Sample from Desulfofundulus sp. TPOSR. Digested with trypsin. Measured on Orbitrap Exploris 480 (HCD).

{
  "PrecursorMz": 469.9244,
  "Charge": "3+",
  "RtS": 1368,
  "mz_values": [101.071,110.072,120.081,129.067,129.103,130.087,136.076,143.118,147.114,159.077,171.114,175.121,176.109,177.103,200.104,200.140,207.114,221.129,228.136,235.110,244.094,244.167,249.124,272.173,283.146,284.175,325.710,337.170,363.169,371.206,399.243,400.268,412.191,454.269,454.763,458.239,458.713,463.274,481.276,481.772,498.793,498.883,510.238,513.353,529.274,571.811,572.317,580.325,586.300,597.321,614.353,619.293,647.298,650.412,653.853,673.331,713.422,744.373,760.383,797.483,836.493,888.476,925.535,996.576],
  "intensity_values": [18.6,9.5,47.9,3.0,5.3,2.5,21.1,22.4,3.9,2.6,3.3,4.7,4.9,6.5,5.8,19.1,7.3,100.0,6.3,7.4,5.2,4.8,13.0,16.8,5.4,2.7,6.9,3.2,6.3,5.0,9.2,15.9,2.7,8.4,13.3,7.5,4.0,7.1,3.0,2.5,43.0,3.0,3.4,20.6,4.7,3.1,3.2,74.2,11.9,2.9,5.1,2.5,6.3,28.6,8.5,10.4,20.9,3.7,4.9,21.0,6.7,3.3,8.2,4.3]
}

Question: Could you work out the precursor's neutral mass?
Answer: 1406.751 Da. Working: subtract the proton mass 1.00728 from the m/z, then multiply by 3.

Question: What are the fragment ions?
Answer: 101.071 imm(Q), 110.072 imm(H), 120.081 imm(F), 136.076 imm(Y), 175.121 y_1, 200.104 int(AQ), 207.114 int(YA-28), 221.129 a_2, 235.110 int(YA), 249.124 b_2, 272.173 y_2, 325.710 y_5^2, 363.169 int(YAQ), 399.243 y_6^2, 400.268 y_3, 412.191 b_3, 454.763 y_7-17^2, 463.274 y_7^2, 498.793 y_8^2, 510.238 int(FYAQ), 513.353 y_4, 571.811 y_9-17^2, 572.317 y_9-17^2 iso1, 580.325 y_9^2, 650.412 y_5, 653.853 y_10^2, 797.483 y_6, 925.535 y_7, 996.576 y_8

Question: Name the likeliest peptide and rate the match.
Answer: TFYAQFHLKPR 0.99

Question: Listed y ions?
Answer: y1, y2, y3, y4, y5, y6, y7, y8, y9 and y10.